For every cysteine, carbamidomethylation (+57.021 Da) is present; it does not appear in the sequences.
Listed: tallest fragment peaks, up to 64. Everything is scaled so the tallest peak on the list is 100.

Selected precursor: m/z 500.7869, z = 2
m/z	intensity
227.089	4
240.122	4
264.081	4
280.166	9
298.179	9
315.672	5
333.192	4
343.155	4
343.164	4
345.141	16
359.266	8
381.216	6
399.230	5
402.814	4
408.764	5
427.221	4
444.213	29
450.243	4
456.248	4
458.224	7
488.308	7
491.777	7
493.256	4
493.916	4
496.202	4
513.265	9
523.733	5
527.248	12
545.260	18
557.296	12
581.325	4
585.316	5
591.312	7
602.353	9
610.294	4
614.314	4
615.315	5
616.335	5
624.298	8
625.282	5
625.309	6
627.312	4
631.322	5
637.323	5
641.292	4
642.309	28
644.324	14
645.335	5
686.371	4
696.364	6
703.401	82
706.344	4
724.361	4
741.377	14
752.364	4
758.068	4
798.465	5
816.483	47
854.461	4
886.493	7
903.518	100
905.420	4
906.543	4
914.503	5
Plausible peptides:
1) PSITNEVLK (99%)
Mods: none | Formula: C44H77N11O15 | Precursor mass error: -0.8 ppm | Share of listed intensity explained: 65% | Backbone bonds with an ion: 8 of 8 | Stretches of unproven order: none
Assignments:
280.17 b3-H2O
298.18 b3
343.16 int NEV
345.14 int TNE
359.27 y3
381.22 b4-H2O
399.23 b4
456.25 int NEVL
458.22 int ITNE
488.31 y4
491.78 parent-H2O++
513.27 b5
585.32 y5-NH3
602.35 y5
614.31 a6
624.30 b6-H2O
625.28 b6-NH3
642.31 b6
686.37 y6-NH3
703.40 y6
724.36 b7-NH3
741.38 b7
798.47 y7-H2O
816.48 y7
854.46 b8
886.49 y8-NH3
903.52 y8

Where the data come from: The biological source of the sample is Adineta vaga. Digest: trypsin. Spectrometer: timsTOF Pro.